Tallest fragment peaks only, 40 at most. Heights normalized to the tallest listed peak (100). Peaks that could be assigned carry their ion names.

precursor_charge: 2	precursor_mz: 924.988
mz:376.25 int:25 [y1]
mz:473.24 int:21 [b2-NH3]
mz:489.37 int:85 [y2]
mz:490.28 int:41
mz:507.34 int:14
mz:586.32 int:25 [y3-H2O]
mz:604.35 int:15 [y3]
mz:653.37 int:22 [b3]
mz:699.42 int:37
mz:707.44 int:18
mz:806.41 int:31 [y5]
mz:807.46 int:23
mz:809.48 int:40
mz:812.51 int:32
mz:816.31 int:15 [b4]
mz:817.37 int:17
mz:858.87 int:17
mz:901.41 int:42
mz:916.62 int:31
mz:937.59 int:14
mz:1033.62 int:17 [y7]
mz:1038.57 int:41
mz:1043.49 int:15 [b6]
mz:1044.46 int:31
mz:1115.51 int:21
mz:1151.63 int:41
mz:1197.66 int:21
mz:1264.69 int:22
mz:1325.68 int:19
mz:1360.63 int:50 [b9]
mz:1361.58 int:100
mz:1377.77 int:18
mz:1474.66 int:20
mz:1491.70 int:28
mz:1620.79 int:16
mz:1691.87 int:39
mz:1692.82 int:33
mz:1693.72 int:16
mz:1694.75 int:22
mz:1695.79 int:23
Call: [TMT6plex]-EMYYNIAMDLK[TMT6plex] (prob. 99%)
Modifications: a TMT 6/10/11-plex tag on the N-terminus and a TMT 6/10/11-plex tag on K11
Elemental formula: C78[13C]8H135N15[15N]2O23S2
Monoisotopic mass: 1847.9567 Da
Intensity explained: 28%
Cleavages seen: 6 of 10
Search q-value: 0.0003
Protein match: Nucleolar protein 8 (NOL8, Q76FK4)
Protein positions: 988-998
Precursor neutral mass: 1847.961 Da
Order not shown by the fragments: E1-Y3, N5-I6, A7-M8

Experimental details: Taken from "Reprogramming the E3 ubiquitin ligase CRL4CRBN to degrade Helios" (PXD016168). Organism(s): Homo sapiens. The sample: run type: fraction series; strain: Jurkat; material: cells; health: T-cell acute lymphoblastic leukemia cell line; time: 4 hours; tmt channels: vehicle (DMSO) x3, ALV1 1 µM, ALV2 1 µM; fraction: 5. enzyme=trypsin. Acquisition: CID on Orbitrap Fusion Lumos. Fragment m/z values are accurate only to about 0.5.